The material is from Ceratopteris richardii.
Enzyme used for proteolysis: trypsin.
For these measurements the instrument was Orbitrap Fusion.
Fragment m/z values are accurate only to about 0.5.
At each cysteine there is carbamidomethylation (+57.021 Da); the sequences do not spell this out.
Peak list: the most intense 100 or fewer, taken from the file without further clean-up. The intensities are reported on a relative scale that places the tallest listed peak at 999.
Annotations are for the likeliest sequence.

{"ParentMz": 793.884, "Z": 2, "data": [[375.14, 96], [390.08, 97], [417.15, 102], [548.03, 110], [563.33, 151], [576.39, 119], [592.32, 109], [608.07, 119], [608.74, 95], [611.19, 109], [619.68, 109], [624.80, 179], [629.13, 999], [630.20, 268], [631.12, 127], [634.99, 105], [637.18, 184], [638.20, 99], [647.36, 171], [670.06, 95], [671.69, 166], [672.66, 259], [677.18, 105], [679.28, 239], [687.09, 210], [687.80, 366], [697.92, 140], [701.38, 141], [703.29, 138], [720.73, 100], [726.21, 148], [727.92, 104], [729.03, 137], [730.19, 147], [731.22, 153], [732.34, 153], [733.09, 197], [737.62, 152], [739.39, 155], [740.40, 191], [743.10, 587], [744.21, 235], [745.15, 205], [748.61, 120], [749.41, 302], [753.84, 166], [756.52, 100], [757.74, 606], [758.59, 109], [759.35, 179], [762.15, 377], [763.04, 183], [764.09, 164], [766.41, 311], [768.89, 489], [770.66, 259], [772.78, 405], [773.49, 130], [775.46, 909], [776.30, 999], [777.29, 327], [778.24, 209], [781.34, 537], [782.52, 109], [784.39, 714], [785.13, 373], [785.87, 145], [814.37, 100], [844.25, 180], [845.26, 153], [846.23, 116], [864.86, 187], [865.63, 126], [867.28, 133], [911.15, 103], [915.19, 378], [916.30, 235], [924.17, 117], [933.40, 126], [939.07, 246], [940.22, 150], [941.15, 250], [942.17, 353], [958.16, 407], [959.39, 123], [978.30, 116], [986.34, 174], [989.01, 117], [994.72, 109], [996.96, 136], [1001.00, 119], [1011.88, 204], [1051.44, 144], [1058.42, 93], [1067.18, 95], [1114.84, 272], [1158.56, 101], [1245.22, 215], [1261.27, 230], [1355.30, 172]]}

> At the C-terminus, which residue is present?
Arginine, i.e. R.

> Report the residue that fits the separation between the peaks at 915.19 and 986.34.
The peaks are 71.15 apart, matching alanine (A) with residue mass 71.04.

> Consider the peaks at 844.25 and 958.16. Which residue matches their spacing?
For a gap of 113.91, the match is asparagine (N), with residue mass 114.04.

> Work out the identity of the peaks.
417.15,y4+
629.13,y6+ +PD
743.10,y7+ +N
915.19,y9+ +TA
986.34,y10+ +A
1261.27,y12+ +DC
687.80,y13++ +I
844.25,b8+
958.16,b9+ +N
784.39,parent-H2O++
630.20,y6+ 13C
744.21,y7+ 13C
916.30,y9+ 13C

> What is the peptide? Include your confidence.
1. VLIDCATANPDGQGR | 0.99

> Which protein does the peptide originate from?
ATP citrate synthase (KP509_10G055000, A0A8T2U1L2), residues 319 to 333.

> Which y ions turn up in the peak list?
y4, y6, y7, y9, y10, y12 and y13.